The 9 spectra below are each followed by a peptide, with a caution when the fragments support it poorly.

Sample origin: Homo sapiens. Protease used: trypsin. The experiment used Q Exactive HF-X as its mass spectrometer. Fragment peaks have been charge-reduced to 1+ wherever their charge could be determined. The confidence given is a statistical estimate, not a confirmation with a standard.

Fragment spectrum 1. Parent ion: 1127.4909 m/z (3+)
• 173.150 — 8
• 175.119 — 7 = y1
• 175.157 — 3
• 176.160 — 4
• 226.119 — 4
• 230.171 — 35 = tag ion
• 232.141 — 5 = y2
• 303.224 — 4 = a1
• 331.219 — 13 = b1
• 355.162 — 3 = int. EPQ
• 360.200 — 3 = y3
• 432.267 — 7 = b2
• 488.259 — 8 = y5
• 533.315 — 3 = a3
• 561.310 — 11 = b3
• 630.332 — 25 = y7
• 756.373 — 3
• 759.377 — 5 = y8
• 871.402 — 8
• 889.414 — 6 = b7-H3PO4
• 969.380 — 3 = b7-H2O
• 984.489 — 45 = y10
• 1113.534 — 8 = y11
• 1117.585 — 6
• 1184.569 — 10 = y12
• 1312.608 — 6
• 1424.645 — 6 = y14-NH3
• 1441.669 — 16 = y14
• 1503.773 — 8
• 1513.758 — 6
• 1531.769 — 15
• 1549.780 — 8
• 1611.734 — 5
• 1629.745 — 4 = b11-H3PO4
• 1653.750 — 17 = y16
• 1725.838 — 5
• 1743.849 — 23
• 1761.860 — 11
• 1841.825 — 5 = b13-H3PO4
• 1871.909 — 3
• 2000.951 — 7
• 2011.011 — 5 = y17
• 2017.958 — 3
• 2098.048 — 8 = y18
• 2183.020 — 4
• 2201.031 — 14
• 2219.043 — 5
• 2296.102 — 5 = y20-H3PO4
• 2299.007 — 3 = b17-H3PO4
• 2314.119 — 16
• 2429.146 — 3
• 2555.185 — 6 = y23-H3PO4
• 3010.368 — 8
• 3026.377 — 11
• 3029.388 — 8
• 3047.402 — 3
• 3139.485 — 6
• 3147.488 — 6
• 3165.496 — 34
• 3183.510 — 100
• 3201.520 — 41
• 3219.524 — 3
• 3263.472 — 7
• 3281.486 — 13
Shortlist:
  [TMT6plex]-TTES[Phospho]GSDS[Phospho]ESK[TMT6plex]PDQEAEPQEAAGAQGR, 50%
  [TMT6plex]-TTES[Phospho]GSDSES[Phospho]K[TMT6plex]PDQEAEPQEAAGAQGR, 20%
  [TMT6plex]-TTES[Phospho]GS[Phospho]DSESK[TMT6plex]PDQEAEPQEAAGAQGR, 15%
  [TMT6plex]-TTESGS[Phospho]DS[Phospho]ESK[TMT6plex]PDQEAEPQEAAGAQGR, 5%
These differ only in where the modification sits.
Species: Homo sapiens

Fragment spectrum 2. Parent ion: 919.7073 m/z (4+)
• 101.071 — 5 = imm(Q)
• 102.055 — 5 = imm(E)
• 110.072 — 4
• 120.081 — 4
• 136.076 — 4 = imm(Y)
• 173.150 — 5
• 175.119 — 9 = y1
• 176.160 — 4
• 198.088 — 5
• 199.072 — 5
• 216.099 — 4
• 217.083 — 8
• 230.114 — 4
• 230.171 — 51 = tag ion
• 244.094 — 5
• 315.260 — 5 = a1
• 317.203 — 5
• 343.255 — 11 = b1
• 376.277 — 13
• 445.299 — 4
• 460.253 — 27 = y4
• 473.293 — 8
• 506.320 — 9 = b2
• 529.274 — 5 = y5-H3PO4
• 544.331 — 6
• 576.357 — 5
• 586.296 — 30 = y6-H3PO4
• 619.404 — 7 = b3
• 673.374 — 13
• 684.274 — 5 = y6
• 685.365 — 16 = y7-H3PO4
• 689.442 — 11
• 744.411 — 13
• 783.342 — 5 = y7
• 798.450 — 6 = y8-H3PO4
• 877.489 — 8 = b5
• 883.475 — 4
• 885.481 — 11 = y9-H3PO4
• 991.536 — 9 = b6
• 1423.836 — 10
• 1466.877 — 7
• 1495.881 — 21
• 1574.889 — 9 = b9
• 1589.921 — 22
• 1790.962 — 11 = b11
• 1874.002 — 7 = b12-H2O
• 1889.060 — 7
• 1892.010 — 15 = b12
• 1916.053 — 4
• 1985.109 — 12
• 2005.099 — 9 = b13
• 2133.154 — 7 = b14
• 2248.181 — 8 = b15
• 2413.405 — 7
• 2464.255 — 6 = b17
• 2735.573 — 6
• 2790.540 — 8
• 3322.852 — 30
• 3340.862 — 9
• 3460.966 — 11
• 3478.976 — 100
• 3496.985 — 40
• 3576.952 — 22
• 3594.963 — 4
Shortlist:
  [TMT6plex]-IYLEENPEK[TMT6plex]SETIQDTDTQSLVGS[Phospho]PSTR, 99%
Modifications: a TMT 6/10/11-plex tag on the N-terminus, a TMT 6/10/11-plex tag on K9 and phosphorylation on S24
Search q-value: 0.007
Species: Homo sapiens

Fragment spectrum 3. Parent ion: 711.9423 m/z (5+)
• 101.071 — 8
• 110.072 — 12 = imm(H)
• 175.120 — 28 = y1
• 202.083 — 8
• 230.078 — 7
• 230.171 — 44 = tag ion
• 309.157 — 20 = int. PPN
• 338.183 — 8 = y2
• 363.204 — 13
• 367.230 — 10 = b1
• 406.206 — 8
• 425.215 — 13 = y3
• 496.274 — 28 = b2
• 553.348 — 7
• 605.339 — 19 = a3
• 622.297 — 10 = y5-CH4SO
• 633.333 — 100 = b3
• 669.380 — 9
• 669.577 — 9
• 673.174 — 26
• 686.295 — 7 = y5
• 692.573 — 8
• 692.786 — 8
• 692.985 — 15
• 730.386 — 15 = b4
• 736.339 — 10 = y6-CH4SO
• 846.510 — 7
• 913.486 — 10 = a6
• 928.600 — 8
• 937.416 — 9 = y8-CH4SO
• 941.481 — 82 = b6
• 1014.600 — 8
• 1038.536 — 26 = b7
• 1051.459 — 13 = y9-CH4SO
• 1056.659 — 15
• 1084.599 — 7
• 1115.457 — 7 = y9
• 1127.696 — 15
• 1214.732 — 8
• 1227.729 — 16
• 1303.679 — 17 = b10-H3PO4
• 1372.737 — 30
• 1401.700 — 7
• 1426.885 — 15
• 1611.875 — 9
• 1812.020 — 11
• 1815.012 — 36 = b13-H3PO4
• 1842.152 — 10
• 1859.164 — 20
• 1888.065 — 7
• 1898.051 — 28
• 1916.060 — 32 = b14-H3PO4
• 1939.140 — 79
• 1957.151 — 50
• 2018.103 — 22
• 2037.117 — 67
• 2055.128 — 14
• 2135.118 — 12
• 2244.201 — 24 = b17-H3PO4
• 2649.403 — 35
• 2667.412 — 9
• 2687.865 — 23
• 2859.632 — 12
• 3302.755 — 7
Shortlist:
  [TMT6plex]-HEHPPNPPVS[Phospho]PGK[TMT6plex]TVNDVNSNNNM[Oxidation]SYR, 85%
  [TMT6plex]-HEHPPNPPVSPGK[TMT6plex]T[Phospho]VNDVNSNNNM[Oxidation]SYR, 15%
These differ only in where the modification sits.
Modifications: a TMT 6/10/11-plex tag on the N-terminus, phosphorylation on S10, a TMT 6/10/11-plex tag on K13 and oxidation on M24
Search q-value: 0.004
Species: Homo sapiens

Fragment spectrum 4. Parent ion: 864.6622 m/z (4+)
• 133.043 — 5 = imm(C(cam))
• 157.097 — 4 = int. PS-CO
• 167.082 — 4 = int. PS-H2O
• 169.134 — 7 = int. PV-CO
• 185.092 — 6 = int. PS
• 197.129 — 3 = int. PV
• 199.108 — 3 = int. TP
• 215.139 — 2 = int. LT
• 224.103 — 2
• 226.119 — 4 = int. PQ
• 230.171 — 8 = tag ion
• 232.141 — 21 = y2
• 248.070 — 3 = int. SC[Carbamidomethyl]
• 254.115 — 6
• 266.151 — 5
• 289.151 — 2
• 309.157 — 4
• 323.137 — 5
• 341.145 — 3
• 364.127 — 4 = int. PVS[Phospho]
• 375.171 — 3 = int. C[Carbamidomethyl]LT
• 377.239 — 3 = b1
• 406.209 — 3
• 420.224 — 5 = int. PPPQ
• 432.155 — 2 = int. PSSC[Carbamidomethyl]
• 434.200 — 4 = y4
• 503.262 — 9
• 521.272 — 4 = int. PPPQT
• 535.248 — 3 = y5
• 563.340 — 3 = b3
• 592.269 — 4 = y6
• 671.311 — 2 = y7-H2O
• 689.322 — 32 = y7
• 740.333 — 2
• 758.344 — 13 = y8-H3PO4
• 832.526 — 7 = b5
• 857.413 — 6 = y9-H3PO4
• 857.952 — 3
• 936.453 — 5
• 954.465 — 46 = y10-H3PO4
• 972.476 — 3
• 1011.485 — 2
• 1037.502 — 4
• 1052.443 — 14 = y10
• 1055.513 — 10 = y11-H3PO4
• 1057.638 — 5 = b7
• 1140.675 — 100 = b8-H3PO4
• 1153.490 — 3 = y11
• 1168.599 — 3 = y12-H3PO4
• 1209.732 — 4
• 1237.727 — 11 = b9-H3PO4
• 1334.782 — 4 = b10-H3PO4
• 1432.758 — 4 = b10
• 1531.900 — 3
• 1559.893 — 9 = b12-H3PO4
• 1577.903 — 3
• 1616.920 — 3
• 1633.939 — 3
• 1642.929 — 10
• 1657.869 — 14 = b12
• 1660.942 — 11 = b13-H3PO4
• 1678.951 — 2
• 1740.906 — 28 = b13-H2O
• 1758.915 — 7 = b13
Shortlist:
  [TMT6plex]-FSVIRPQT[Phospho]PPPQTPSSC[Carbamidomethyl]LTPVS[Phospho]PGTSDGR, 95%
Modifications: a TMT 6/10/11-plex tag on the N-terminus, phosphorylation on T8, carbamidomethylation on C17 and phosphorylation on S22
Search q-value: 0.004
Species: Homo sapiens

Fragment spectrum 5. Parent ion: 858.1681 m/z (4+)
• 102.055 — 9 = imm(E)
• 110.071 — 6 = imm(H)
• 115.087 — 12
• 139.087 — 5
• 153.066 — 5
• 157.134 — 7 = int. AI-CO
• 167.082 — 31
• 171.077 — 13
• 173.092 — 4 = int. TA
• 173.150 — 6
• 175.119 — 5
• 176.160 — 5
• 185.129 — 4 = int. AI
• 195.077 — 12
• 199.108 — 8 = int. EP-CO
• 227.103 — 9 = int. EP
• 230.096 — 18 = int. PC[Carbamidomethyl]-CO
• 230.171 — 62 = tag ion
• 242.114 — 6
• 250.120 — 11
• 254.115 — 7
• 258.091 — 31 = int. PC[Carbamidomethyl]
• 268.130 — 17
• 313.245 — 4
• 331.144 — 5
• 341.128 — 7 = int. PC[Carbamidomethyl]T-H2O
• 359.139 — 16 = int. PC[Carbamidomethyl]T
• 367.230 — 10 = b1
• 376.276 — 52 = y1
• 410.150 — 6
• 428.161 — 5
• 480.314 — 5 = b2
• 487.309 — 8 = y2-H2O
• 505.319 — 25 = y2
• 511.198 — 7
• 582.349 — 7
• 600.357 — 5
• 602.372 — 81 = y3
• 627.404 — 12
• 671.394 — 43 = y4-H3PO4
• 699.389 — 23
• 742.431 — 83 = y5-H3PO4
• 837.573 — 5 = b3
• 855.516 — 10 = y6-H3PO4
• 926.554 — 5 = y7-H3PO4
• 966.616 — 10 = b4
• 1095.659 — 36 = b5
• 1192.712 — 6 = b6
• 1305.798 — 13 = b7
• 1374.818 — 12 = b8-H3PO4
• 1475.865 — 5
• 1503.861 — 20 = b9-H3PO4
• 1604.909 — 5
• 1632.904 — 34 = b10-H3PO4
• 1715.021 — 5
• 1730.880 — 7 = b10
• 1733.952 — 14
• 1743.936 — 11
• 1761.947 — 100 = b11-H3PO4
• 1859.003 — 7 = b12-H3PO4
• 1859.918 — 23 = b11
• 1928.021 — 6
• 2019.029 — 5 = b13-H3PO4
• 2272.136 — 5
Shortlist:
  [TMT6plex]-HIK[TMT6plex]EEPLS[Phospho]EEEPC[Carbamidomethyl]TSTAIAS[Phospho]PEK[TMT6plex], 98%
Modifications: a TMT 6/10/11-plex tag on the N-terminus, a TMT 6/10/11-plex tag on K3, phosphorylation on S8, carbamidomethylation on C13, phosphorylation on S20 and a TMT 6/10/11-plex tag on K23
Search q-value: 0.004
Species: Homo sapiens

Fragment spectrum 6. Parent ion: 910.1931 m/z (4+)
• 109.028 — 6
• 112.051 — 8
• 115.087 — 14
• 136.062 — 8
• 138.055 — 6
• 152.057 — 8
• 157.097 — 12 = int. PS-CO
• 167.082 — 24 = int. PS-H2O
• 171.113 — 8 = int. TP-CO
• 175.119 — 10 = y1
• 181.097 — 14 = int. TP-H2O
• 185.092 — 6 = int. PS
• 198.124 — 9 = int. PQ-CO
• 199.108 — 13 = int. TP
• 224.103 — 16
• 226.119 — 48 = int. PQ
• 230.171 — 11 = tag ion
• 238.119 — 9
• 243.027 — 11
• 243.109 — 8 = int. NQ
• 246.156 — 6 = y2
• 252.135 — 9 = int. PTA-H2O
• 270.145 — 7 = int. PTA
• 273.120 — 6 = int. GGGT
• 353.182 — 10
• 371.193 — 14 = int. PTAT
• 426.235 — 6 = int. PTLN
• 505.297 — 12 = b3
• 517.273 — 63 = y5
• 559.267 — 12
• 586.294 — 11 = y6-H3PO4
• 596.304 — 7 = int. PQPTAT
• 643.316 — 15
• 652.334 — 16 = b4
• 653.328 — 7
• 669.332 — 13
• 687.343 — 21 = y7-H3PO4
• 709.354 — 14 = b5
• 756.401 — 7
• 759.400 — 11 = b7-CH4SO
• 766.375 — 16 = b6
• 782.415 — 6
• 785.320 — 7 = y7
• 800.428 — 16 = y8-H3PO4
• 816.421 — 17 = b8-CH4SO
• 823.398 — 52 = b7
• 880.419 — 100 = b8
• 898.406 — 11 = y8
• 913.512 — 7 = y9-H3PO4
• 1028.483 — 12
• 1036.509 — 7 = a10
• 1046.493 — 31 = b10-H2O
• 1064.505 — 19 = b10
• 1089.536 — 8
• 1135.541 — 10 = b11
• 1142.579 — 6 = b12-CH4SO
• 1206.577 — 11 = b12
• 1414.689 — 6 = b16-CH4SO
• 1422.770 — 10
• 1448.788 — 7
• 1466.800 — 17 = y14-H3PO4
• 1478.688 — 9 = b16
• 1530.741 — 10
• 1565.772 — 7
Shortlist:
  [TMT6plex]-FGAM[Oxidation]GGGGPSAAGGGTPQPTATPTLNQLLTS[Phospho]PSSAR, 98%
Modifications: a TMT 6/10/11-plex tag on the N-terminus, oxidation on M4 and phosphorylation on S31
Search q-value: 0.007
Species: Homo sapiens

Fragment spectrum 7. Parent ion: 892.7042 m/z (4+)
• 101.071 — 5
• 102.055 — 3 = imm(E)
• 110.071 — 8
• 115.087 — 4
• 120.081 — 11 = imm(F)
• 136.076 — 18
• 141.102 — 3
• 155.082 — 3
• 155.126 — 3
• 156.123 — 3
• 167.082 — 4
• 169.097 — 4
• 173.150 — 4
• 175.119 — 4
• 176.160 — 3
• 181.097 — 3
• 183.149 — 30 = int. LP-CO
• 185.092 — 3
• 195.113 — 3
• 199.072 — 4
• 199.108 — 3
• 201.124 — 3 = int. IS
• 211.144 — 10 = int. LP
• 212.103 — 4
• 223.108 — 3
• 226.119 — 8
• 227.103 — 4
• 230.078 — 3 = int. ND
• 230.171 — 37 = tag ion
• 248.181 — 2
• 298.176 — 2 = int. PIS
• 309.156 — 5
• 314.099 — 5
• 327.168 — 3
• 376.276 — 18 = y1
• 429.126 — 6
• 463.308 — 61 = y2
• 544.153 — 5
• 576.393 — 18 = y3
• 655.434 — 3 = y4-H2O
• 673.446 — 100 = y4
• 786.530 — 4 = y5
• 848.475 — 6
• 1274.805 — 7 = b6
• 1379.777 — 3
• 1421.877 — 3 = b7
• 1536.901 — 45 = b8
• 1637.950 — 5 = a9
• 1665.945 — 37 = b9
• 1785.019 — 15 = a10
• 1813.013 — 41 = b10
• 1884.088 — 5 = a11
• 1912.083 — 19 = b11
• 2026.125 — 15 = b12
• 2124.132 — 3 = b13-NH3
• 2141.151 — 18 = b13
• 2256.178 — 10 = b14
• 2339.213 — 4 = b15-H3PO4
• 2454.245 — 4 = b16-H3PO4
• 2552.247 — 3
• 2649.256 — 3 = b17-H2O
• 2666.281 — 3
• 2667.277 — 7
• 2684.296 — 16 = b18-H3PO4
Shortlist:
  [TMT6plex]-SK[TMT6plex]K[TMT6plex]GGEFDEFVNDDT[Phospho]DDDLPISK[TMT6plex], 99%
Modifications: a TMT 6/10/11-plex tag on the N-terminus, a TMT 6/10/11-plex tag on K2, a TMT 6/10/11-plex tag on K3, phosphorylation on T15 and a TMT 6/10/11-plex tag on K23
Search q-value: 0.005
Species: Homo sapiens

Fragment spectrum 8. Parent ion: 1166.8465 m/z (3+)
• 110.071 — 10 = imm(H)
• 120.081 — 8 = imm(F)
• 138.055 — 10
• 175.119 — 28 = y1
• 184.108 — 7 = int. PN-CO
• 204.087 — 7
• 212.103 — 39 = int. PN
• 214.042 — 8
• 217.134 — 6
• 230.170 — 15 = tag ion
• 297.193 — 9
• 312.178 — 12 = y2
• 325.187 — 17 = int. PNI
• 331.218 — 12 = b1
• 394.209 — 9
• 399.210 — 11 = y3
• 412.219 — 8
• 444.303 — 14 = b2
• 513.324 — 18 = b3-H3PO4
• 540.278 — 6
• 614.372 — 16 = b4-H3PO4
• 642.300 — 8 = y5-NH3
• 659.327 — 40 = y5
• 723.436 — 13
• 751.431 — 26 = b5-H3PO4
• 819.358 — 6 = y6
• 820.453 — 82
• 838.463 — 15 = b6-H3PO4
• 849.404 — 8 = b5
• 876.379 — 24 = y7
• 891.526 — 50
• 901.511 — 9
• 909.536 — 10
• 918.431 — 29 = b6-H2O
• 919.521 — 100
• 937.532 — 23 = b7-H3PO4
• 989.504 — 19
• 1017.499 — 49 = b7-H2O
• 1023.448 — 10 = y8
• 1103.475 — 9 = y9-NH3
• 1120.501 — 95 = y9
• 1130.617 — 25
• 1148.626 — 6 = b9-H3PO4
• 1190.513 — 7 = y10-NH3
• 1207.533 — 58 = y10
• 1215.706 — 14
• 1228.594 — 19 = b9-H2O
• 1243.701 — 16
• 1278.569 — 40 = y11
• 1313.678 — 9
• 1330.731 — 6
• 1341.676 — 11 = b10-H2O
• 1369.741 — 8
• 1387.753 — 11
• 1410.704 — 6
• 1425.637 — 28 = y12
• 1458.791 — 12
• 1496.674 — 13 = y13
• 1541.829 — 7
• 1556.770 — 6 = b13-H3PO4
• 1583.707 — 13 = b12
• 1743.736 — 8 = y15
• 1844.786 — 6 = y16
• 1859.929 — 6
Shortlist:
  [TMT6plex]-TLS[Phospho]THSVPNIS[Phospho]GATC[Carbamidomethyl]SAFASPFGC[Carbamidomethyl]PYSHR, 85%
  [TMT6plex]-TLST[Phospho]HSVPNIS[Phospho]GATC[Carbamidomethyl]SAFASPFGC[Carbamidomethyl]PYSHR, 5%
These differ only in where the modification sits.
Modifications: a TMT 6/10/11-plex tag on the N-terminus, phosphorylation on S3, phosphorylation on S11, carbamidomethylation on C15 and carbamidomethylation on C24
Species: Homo sapiens

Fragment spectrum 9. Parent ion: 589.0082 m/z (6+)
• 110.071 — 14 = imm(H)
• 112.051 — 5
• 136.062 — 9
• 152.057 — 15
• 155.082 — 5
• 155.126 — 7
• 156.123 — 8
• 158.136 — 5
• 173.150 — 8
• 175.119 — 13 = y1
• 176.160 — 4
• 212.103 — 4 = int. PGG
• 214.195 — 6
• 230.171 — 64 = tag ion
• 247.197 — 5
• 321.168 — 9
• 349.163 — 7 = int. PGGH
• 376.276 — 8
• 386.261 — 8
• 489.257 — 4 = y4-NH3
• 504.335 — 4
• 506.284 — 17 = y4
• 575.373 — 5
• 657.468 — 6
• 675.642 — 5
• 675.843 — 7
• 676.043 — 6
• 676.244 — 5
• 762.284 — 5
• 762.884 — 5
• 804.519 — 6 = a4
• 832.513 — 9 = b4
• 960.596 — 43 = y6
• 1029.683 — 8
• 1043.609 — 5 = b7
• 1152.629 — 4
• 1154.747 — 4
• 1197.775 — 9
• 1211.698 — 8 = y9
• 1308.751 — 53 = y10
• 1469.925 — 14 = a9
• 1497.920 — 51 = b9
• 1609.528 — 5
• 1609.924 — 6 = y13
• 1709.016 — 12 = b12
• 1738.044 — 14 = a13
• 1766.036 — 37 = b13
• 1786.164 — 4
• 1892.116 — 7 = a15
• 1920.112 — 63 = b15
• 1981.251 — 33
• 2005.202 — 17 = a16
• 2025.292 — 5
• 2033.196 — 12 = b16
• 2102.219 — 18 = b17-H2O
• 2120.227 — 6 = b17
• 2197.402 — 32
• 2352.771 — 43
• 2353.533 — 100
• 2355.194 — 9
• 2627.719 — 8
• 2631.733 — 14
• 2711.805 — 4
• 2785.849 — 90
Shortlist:
  [TMT6plex]-GGK[TMT6plex]MPGGPK[TMT6plex]PGGGPGLSTPGGHPK[TMT6plex]PPHR, 90%
Modifications: a TMT 6/10/11-plex tag on the N-terminus, a TMT 6/10/11-plex tag on K3, a TMT 6/10/11-plex tag on K9 and a TMT 6/10/11-plex tag on K24
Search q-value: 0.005
Species: Homo sapiens